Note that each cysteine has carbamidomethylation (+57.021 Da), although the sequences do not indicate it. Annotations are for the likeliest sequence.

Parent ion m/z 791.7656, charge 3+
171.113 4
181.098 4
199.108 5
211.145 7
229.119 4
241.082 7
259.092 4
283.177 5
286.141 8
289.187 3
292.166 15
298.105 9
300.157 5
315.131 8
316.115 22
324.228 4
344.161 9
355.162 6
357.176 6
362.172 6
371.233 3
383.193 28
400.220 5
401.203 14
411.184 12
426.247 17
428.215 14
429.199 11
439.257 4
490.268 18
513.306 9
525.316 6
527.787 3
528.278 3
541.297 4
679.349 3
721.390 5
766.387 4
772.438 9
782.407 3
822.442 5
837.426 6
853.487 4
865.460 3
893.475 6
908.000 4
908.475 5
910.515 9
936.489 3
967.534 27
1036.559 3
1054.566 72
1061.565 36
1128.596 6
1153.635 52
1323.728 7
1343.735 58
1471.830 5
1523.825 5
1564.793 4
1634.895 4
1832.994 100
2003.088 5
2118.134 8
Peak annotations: 721.390 y7; 822.442 y8 +T; 893.475 y9 +A; 1061.565 y11 +PA; 1343.735 y14 +PGK; 1471.830 y15 +K; 1634.895 y16 +Y; 1832.994 y18 +PT; 2003.088 y20 +GI; 2118.134 y21 +D; 428.215 b5; 541.297 b6 +I; 292.166 y2-H2O; 908.000 y18-H2O^2+; 400.220 a5; 513.306 a6; 283.177 int. KPG; 286.141 int. LDG; 300.157 int. ALD; 344.161 int. PTY-H2O; 357.176 int. ALDG; 362.172 int. PTY; 383.193 int. DGIP; 490.268 int. PTYK
Candidate: AALDGIPTYKPGKPAATGGPVTYK (prob. 0.90)
Modifications: none | Error: +0.4 ppm | Bonds covered: 11 of 23 | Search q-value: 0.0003 | From protein: Aromatic amino acid aminotransferase (pat1, A0ABY3Z2F3) | Species: Streptomyces rimosus | Order not fixed by the main ion series: A1-L3, P7-T8, P11-K13, P14-A15, G18-K24

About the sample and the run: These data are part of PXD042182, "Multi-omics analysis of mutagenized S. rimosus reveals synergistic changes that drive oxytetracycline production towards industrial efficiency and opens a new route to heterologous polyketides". Organism: Streptomyces rimosus subsp. rimosus. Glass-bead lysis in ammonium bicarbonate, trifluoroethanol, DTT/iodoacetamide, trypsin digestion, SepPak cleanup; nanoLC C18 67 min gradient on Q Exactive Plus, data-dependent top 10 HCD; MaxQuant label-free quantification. Recorded for this sample: material: cells. enzyme=trypsin. Fragments with a clear isotope pattern were recalculated as singly charged ions.